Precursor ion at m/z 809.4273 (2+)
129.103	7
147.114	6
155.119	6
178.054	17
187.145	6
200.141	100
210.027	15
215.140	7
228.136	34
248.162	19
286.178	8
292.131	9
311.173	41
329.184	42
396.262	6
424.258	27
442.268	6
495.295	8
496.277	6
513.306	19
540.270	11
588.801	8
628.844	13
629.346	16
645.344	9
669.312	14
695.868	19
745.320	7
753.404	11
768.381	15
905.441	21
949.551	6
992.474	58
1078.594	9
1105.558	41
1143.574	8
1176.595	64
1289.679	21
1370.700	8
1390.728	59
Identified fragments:
y1 +K: 147.114
y2 +T: 248.162
y4 +YE: 540.270
y5 +E: 669.312
y6 +V: 768.381
y7 +H: 905.441
y8 +S: 992.474
y9 +I: 1105.558
y10 +A: 1176.595
y10(2+): 588.801
y11 +I: 1289.679
y11(2+): 645.344
y12 +T: 1390.728
y12(2+): 695.868
b2 +[+57.0215]-GI: 228.136
b3 +T: 329.184
b4 +I: 442.268
b5 +A: 513.306
b9: 949.551
b10 +E: 1078.594
b12 +YE: 1370.700
y1-H2O: 129.103
b3-H2O: 311.173
b4-H2O: 424.258
b5-H2O: 495.295
a2: 200.141
internal IT-CO: 187.145
internal IT: 215.140
internal TIA: 286.178
Suggested sequence: [+57.0215]-GITIAISHVEYETK, possible
Observed mass: 1616.840 Da

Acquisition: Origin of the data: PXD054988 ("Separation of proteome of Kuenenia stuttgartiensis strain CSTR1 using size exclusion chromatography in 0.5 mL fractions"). The sample is from Candidatus Kuenenia stuttgartensis. Sample details: run type: fraction series; strain: CSTR1; material: cell extract; extract: size exclusion fraction F17 (0.5 mL); fraction: F17. The digestion used trypsin. Spectra were acquired by HCD fragmentation; the instrument was Orbitrap Fusion.